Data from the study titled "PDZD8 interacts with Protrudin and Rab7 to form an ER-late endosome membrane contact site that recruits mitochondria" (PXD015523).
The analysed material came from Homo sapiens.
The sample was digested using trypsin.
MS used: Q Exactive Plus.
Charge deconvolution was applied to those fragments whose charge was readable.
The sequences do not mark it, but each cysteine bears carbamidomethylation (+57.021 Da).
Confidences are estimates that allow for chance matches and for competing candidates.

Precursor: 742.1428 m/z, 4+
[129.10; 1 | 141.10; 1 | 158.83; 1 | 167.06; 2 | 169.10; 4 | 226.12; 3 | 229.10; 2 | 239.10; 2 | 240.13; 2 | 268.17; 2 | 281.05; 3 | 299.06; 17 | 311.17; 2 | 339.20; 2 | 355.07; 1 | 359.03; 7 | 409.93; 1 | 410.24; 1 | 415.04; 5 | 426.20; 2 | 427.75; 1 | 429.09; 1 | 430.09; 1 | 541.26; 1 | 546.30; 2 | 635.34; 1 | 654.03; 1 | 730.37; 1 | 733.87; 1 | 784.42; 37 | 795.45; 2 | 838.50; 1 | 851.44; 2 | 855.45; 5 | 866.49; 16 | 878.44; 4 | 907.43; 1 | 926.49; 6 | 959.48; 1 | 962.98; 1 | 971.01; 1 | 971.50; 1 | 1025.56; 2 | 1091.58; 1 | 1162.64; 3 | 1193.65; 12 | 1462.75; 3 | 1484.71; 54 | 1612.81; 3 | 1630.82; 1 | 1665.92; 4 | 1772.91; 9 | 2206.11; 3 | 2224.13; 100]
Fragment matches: y8 at 784.42 | y9 at 855.45 | y10 at 926.49 | y11 at 1025.56 | y13 at 1193.65 | b8 at 795.45 | b9 at 866.49 | b11 at 1091.58 | b11^2 at 546.30 | b12 at 1162.64 | b15 at 1462.75 | b17 at 1630.82 | b18^2 at 851.44 | b19 at 1772.91 | b21^2 at 971.01 | y1-H2O at 129.10 | y25-H2O at 2224.13 | b17-H2O at 1612.81 | b19-NH3^2 at 878.44 | internal-AP-CO at 141.10 | internal-AP at 169.10 | internal-PQ at 226.12 | internal-AAP at 240.13 | internal-PAV at 268.17 | internal-AAAP at 311.17 | internal-APAV at 339.20 | internal-PAVAA at 410.24 | internal-PQAE at 426.20 | internal-PAATEA at 541.26
Best match: ALQRPSAAAPQAENGPAAAPAVAAPAATEAPK - high, 90%
Chemical formula: C128H209N39O42 | Bonds covered: 12 of 31 | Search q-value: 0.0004 | Protein match: Spliceosome associated factor 3, U4/U6 recycling protein (SART3, Q15020) | Protein positions: 919-950 | Protein's organism: Homo sapiens | Precursor neutral mass: 2964.542 Da | Order not fixed by the main ion series: A1-A8, P10-Q11, E13-G15, P16-A17, P20-A21, P25-K32